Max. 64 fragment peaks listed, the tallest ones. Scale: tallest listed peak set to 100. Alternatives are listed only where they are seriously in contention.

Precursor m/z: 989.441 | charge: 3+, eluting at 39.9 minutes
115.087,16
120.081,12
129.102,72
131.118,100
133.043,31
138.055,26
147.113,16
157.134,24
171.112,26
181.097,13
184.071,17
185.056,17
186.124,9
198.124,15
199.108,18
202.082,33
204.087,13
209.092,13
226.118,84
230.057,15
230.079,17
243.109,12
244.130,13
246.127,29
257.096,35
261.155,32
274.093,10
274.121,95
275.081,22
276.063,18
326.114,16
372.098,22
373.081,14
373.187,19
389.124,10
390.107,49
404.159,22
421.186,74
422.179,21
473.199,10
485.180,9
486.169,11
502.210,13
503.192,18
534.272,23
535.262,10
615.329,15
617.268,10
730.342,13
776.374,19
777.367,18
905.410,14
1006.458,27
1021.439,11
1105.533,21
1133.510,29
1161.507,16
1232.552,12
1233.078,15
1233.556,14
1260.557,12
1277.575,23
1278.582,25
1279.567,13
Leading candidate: LC[+57.0215]NN[+0.9840]PTPQFGGKDC[+57.0215]VGDVTENQIC[+57.0215]NK
Assignment confidence: about even
Next best: LC[+57.0215]N[+0.9840]NPTPQFGGKDC[+57.0215]VGDVTENQIC[+57.0215]NK (about even)
The doubt is over which residue is modified.
From protein: Thrombospondin-1 (THBS1, P07996)
Residues: 518-543
Protein's organism: Homo sapiens
Neutral mass: 2965.301 Da
Peak annotations, assuming the first: 120.081 is Imm-F | 129.102 is y1-H2O | 133.043 is Imm-C(cam) | 147.113 is y1 | 244.130 is y2-NH3 | 246.127 is a2 | 261.155 is y2 | 274.121 is b2 | 373.187 is int PQF | 390.107 is int C[+57.0215]NN[+0.9840] | 404.159 is y3-NH3 | 421.186 is y3 | 473.199 is int TENQ | 485.180 is b4-H2O | 486.169 is b4-NH3 | 503.192 is b4 | 534.272 is y4 | 776.374 is y6 | 905.410 is y7 | 1006.458 is y8 | 1105.533 is y9 | 1133.510 is y20²⁺ | 1232.552 is y22²⁺ | 1260.557 is y11-NH3 | 1277.575 is y11 | 1278.582 is y11 iso1

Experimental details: Species: Homo sapiens. Primary human umbilical vein endothelial cells (HUVECs) were inflammatory stimulated, and their secretome was profiled by shotgun proteomics to find induced cytokines and chemokines. These candidates were then used to build a targeted MRM assay. This dataset holds the shotgun runs of supernatants from interleukin-1 beta stimulated cells. Experimental condition: strain: HUVEC (primary human umbilical vein endothelial cells); material: cell culture supernatant (secretome); treatment: interleukin-1 beta; method: shotgun LC-MS/MS, Q Exactive. Digestion of the proteins employed trypsin. Frag. method: HCD.